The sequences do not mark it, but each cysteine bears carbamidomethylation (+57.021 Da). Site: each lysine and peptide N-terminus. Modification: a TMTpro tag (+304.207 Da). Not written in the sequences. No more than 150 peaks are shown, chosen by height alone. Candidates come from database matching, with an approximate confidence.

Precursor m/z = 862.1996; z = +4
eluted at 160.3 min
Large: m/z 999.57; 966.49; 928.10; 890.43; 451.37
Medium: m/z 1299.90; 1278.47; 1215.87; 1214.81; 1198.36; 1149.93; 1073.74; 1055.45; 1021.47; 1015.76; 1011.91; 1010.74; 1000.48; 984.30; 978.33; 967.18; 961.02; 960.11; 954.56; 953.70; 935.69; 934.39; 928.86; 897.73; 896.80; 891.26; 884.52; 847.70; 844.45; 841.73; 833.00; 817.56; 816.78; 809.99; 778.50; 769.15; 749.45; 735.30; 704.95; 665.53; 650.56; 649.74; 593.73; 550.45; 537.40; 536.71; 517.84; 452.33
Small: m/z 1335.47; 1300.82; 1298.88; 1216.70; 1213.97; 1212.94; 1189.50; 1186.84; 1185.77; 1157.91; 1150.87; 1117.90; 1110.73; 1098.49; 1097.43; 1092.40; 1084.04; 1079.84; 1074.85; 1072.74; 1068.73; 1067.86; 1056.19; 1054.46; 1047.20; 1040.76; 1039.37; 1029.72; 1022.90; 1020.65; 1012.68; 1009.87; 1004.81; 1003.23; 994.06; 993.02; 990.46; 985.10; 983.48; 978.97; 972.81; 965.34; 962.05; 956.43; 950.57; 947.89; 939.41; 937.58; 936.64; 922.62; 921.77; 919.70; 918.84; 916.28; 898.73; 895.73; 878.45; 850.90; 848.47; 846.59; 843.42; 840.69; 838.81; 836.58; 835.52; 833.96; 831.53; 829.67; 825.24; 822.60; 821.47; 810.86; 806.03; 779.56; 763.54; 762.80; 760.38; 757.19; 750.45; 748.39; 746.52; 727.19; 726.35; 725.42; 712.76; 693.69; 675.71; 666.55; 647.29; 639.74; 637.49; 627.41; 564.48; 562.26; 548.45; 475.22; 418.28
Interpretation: EMAEIRDQMQQQLNDYEQLLDVK 0.99
PTMs: only the fixed ones; Chemical formula: C135[13C]14H243N35[15N]4O49S2; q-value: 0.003; Source protein: Lamin-B1 (LMNB1, P20700); Taxon: Homo sapiens; Precursor neutral mass: 3444.769 Da; Order not fixed by the main ion series: E1-I5, R6-Q11, Q12-L13, N14-Q18
Assigned peaks:
- 451.37: y1
- 550.45: y2
- 665.53: y3
- 778.50: y4
- 878.45: b5
- 833.00: b11++
- 953.70: b13++
- 1278.47: b18++
- 1010.74: b14++ or y14-H2O++
- 452.33: y1 M+1
- 666.55: y3 M+1
- 779.56: y4 M+1

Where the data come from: Organism(s): Homo sapiens. Recorded for this sample: strain: Ramos; material: cells. Protease used: trypsin. The experiment used CID for fragmentation. Expect fragment mass errors of up to 0.5 m/z.